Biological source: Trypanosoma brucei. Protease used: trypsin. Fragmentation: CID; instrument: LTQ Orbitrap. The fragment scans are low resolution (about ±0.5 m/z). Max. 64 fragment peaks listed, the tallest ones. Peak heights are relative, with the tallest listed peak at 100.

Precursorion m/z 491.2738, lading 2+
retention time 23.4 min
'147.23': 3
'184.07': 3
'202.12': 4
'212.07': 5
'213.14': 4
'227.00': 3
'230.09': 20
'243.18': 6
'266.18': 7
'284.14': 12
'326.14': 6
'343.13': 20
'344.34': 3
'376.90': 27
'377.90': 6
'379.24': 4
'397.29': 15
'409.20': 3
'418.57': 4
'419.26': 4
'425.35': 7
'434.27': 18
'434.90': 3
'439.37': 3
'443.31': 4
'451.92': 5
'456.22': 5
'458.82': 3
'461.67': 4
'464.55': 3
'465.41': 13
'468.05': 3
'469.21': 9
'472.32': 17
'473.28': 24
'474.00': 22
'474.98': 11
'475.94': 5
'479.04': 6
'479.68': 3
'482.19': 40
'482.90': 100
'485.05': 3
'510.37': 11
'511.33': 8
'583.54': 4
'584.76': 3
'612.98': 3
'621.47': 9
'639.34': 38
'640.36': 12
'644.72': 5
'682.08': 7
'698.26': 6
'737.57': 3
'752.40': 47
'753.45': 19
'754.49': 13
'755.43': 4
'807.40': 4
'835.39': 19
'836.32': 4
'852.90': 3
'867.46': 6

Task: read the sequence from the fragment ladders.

The precursor ion (m/z 491.2738, charge 2+) has a neutral mass of 980.533 Da.

The y series goes from the C-terminus, and its starting value is water plus a proton (19.018):
y1 147.23: +128.21 = K/Q
y2 284.14: +136.91 = H
y3 397.29: +113.15 = L/I
y4 510.37: +113.08 = L/I
y5 639.34: +128.97 = E
y6 752.40: +113.06 = L/I
y7 867.46: +115.06 = D
The whole peptide (MH+) lies 114.08 above the last y ion, matching N

With a proton (1.007) as the starting point, the b ladder from the N-terminus reads:
b2 230.09: +229.08 = a gap (could be D + N, or K/Q + T, in either order)
b3 343.13: +113.04 = L/I
b4 472.32: +129.19 = E
b6 698.26: +225.94 = a gap (could be E + P, or L/I + L/I, in either order)
b7 835.39: +137.13 = H
What remains between the final b ion and the whole peptide (MH+, less water)? 128.14 = K/Q

The peptide that matches is NDLEILHK, with a calculated mass of 980.529 Da. Note that the steps do not separate L from I or K from Q.

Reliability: confident, 99%
Matched peaks: y6 = 752.40; prec-H2O++ = 482.19; y5 = 639.34; y6++ = 376.90; b3 = 343.13; b2 = 230.09; b7 = 835.39; y6 iso1 = 753.45; y7++ = 434.27; b4 = 472.32; y3 = 397.29; y5 iso1 = 640.36; y2 = 284.14; y4 = 510.37; y2-H2O = 266.18; y7 = 867.46; b6 = 698.26; b3-NH3 = 326.14; b2-H2O = 212.07; y3-H2O = 379.24; b7 iso1 = 836.32; a7 = 807.40; a2 = 202.12; y1 = 147.23